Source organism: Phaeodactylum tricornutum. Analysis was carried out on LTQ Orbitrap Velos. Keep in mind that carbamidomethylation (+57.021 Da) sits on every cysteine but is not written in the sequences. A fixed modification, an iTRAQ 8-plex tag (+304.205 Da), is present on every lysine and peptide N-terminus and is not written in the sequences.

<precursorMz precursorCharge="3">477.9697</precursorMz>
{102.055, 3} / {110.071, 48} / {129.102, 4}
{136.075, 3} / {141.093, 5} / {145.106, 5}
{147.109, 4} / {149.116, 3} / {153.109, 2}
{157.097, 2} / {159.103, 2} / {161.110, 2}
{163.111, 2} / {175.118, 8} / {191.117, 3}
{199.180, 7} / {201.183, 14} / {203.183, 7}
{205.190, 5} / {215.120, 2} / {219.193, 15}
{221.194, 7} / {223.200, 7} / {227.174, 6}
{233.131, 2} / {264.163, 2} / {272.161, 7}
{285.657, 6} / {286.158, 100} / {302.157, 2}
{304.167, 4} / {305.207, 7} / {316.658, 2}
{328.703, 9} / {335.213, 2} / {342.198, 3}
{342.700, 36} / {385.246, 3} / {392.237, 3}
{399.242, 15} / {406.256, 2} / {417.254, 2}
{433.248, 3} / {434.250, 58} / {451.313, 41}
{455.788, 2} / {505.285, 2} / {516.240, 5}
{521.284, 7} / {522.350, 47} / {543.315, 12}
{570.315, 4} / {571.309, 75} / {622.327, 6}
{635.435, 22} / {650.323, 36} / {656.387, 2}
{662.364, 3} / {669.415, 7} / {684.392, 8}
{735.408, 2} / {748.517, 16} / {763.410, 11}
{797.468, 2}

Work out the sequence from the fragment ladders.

The neutral mass of the precursor (m/z 477.9697, 3+) is 1430.887 Da.

With water plus a proton (19.018) as the starting point, the y ladder from the C-terminus reads:
y1 451.313: +432.295 = K(+304.21)
y2 522.350: +71.037 = A
y3 635.435: +113.085 = L/I
y4 748.517: +113.082 = L/I
The whole peptide (MH+) lies 683.38 above the last y ion, matching a gap of unknown composition

b fragments, read from the N-terminus, starting with one proton (1.007):
b1 434.250: +433.243 = E with the terminal +304.21
b2 571.309: +137.059 = H
b3 684.392: +113.083 = L/I
b4 797.468: +113.076 = L/I
The gap from the last b ion to the whole peptide (MH+, less water) is 616.42, which corresponds to a gap of unknown composition

The match is EHILLAK (calculated mass 1430.907 Da). Note that the steps do not separate L from I.

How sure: 90%
What each peak is:
mz,ion
102.055,imm(E)
110.071,imm(H)
199.180,int(IL-CO)
227.174,int(IL)
286.158,b(2)++
305.207,whole tag
342.700,b(3)++
399.242,b(4)++
406.256,a(1)+
434.250,b(1)+
451.313,y(1)+
522.350,y(2)+
543.315,a(2)+
571.309,b(2)+
635.435,y(3)+
684.392,b(3)+
748.517,y(4)+
797.468,b(4)+